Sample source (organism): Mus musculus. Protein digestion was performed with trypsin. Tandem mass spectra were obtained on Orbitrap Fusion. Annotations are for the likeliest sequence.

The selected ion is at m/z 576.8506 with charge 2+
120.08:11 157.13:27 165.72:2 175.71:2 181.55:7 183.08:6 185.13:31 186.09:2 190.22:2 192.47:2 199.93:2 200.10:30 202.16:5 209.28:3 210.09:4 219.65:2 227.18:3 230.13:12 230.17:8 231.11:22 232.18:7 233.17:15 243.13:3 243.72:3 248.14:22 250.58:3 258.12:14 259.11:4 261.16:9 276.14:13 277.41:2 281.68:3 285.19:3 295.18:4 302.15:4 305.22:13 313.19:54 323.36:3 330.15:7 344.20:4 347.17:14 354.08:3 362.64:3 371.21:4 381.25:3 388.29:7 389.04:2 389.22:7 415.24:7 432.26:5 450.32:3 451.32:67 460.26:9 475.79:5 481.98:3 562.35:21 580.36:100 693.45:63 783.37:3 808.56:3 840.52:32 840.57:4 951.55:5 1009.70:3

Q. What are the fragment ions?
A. 451.32 = y1 +K[TMTpro]; 580.36 = y2 +E; 693.45 = y3 +I; 840.52 = y4 +F; 185.13 = b2 +LA; 313.19 = b3 +Q; 460.26 = b4 +F; 562.35 = y2-H2O; 951.55 = y5-NH3; 475.79 = y5-H2O++; 295.18 = b3-H2O; 157.13 = a2; 285.19 = a3; 432.26 = a4; 200.10 = internal AQ; 233.17 = internal FI-CO; 243.13 = internal IE; 248.14 = internal QF-CO; 261.16 = internal FI; 276.14 = internal QF; 347.17 = internal AQF; 389.22 = internal QFI; 120.08 = imm F; 305.22 = tag ion

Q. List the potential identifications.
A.
* LAQFIEK[TMTpro] 0.98

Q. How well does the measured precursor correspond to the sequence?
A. The theoretical value, m/z 576.8510, yields a relative error of -0.7 ppm.